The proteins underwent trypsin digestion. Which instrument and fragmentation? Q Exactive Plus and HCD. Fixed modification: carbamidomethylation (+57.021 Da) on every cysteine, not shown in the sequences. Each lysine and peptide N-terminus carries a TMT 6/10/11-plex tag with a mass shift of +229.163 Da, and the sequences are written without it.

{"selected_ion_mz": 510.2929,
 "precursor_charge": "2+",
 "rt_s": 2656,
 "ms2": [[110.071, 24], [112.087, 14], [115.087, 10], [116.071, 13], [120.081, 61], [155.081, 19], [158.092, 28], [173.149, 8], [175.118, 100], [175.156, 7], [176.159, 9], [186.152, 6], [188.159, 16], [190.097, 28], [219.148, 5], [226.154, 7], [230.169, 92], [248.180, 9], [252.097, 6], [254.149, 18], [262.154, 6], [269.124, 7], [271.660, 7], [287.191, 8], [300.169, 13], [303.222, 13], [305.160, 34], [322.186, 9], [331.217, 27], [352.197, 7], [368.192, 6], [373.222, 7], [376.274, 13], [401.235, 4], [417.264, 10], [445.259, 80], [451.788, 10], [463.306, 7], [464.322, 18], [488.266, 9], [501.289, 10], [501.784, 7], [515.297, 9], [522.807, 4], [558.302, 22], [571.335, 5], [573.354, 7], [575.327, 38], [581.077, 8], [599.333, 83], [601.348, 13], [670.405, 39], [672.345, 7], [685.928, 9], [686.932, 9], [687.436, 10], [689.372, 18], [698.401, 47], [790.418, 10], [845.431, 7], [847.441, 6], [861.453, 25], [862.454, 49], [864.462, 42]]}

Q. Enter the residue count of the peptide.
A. 7 residues in total.

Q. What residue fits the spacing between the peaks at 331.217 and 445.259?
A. The separation is 114.042, consistent with asparagine (N) at residue mass 114.043.

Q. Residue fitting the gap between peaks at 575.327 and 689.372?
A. The difference is 114.045, which corresponds to asparagine (N), residue mass 114.043.

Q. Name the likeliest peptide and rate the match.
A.
1. TNPGVFR | 0.99

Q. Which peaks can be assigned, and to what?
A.
mz,ion
175.118,y1
322.186,y2
575.327,y5
689.372,y6
331.217,b1
445.259,b2
599.333,b4
698.401,b5
158.092,y1-NH3
305.160,y2-NH3
558.302,y5-NH3
672.345,y6-NH3
303.222,a1
417.264,a2
571.335,a4
670.405,a5
501.289,precursor-H2O++
501.784,precursor-NH3++
155.081,int PG
254.149,int PGV
269.124,int NPG
368.192,int NPGV
112.087,imm R-NH3
120.081,imm F
230.169,cleaved tag

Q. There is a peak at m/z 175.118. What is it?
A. The identity of the m/z 175.118 peak is y1: the last residue (R), charge 1+.

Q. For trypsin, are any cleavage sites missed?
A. Count: 0.